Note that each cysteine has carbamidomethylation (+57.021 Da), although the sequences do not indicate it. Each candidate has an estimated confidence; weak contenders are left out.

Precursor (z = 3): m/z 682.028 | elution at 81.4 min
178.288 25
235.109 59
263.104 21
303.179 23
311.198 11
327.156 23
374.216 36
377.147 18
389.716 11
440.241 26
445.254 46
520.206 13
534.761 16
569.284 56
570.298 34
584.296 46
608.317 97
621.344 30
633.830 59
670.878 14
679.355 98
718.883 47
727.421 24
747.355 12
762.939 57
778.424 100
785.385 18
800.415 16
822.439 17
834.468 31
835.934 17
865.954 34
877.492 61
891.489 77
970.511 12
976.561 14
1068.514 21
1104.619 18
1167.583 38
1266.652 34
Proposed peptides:
1) DFNE[+14.0157]ALVHQVVVAYAAGAR | highly likely, 90%
Monoisotopic mass: 2043.0538 Da | Explained intensity: 82% | Cleavages seen: 15 of 18 | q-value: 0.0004 | Protein match: Large ribosomal subunit protein uL4 (rplD, P60725) | Order not fixed by the main ion series: D1-F2, G17-R19
Peak annotations:
y3 303.18
y4 374.22
y5 445.25
y6 608.32
y7 679.36
y8 778.42
y8²⁺ 389.72
y9 877.49
y10 976.56
y11 1104.62
y12²⁺ 621.34
y13²⁺ 670.88
y14²⁺ 727.42
y15²⁺ 762.94
y16²⁺ 834.47
y17²⁺ 891.49
b2 263.10
b3 377.15
b4 520.21
b9 1068.51
b9²⁺ 534.76
b10 1167.58
b10²⁺ 584.30
b11 1266.65
b11²⁺ 633.83
b13²⁺ 718.88
b14²⁺ 800.42
b15²⁺ 835.93
b7-H2O 785.39
a2 235.11

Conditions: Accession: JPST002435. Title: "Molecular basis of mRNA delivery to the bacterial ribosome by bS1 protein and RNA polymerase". Organism of origin: Escherichia coli. Sample conditions: fraction: peptide SEC fraction 8. For digestion, trypsin was used. Fragmentation was carried out by HCD, with Orbitrap Fusion Lumos as the instrument.